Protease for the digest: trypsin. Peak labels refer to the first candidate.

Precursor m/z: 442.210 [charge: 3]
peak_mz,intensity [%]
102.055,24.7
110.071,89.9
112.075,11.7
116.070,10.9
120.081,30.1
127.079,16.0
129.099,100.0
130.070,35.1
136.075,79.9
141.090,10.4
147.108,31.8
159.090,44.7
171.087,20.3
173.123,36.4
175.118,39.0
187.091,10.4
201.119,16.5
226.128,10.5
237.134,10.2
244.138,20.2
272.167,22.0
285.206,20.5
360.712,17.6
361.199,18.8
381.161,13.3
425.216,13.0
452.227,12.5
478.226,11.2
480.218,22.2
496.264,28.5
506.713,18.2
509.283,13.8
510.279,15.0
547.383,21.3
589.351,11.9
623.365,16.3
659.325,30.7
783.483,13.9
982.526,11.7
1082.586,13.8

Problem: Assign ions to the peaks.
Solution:
175.118 → y1+ +R
272.167 → y2+ +P
496.264 → y4+ +SH
659.325 → y5+ +Y
480.218 → b4+
102.055 → imm E
110.071 → imm H
136.075 → imm Y
159.090 → imm W

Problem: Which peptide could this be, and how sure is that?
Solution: HENVWYSHPR 0.95

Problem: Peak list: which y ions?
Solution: y1, y2, y4 and y5.

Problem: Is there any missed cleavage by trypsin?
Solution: Zero.

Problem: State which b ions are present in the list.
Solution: b4.